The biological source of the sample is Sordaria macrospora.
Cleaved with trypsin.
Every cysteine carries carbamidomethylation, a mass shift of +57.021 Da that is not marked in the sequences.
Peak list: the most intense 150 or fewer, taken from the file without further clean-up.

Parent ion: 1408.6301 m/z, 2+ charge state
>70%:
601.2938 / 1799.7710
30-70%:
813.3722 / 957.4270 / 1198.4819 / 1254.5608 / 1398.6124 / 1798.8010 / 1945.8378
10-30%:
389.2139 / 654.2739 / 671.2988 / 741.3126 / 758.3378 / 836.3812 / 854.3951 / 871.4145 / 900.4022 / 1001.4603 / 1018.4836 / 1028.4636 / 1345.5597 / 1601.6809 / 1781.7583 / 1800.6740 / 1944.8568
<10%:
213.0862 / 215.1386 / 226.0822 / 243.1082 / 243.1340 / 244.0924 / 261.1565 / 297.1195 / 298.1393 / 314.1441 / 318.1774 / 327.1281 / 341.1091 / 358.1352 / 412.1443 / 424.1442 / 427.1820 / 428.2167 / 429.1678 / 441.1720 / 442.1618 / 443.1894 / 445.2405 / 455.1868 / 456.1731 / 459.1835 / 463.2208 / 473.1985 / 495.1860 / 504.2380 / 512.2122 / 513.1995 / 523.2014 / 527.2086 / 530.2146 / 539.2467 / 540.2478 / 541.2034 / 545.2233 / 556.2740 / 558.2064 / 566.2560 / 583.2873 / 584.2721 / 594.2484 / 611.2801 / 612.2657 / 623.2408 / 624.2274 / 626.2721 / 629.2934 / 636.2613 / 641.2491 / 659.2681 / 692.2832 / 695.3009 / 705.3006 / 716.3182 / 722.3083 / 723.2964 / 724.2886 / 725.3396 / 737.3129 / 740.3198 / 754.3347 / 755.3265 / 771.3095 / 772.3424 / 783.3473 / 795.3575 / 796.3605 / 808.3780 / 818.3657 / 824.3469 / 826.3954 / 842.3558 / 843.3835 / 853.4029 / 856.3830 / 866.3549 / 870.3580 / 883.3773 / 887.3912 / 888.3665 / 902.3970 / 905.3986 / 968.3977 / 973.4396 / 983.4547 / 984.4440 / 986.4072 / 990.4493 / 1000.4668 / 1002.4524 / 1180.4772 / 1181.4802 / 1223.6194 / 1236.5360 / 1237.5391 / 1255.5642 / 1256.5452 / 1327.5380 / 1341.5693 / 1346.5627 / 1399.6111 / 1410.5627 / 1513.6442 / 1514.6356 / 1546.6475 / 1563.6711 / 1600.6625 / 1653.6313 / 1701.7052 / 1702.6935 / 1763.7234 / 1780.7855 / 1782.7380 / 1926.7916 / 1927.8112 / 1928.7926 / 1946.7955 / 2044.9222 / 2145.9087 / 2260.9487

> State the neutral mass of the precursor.
Computed: 2815.246 Da. Method: (m/z − 1.00728) × 2.

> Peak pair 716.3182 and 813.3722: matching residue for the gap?
Peak-to-peak difference 97.0540; matches proline (P), residue mass 97.0528.

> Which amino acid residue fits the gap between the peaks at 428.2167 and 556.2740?
Between the peaks lies a gap of 128.0573, matching glutamine (Q), for which the residue mass is 128.0586.

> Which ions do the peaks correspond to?
261.1565  y2 +NK
318.1774  y3 +G
389.2139  y4 +A
504.2380  y5 +D
601.2938  y6 +P
716.3182  y7 +D
813.3722  y8 +P
900.4022  y9 +S
957.4270  y10 +G
1028.4636  y11 +A
1254.5608  y13 +PE
1398.6124  y15 +GS
1513.6442  y16 +D
1600.6625  y17 +S
1701.7052  y18 +T
1945.8378  y20 +FP
2044.9222  y21 +V
243.1340  b2 +IE
428.2167  b4 +AN
556.2740  b5 +Q
671.2988  b6 +D
772.3424  b7 +T
871.4145  b8 +V
1018.4836  b9 +F
583.2873  y6-H2O
584.2721  y6-NH3
795.3575  y8-H2O
883.3773  y9-NH3
1236.5360  y13-H2O
842.3558  y18-H2O^2
1780.7855  y19-H2O
1781.7583  y19-NH3
1927.8112  y20-H2O
539.2467  b5-NH3
654.2739  b6-NH3
754.3347  b7-H2O
755.3265  b7-NH3
853.4029  b8-H2O
854.3951  b8-NH3
1000.4668  b9-H2O
1001.4603  b9-NH3
215.1386  a2
213.0862  int. PD
243.1082  int. NQ
244.0924  int. QD
298.1393  int. PEA
314.1441  int. ANQ
358.1352  int. NQD
443.1894  int. EANQ
455.1868  int. PDAGN
459.1835  int. NQDT
463.2208  int. DTVF
545.2233  int. PTSDGS
796.3605  y8-H2O isotope
1237.5391  y13-H2O isotope
1255.5642  y13 isotope
1399.6111  y15 isotope
1514.6356  y16 isotope

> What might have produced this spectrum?
  IEANQDTVFPTSDGSPEAGSPDPDAGNK, firm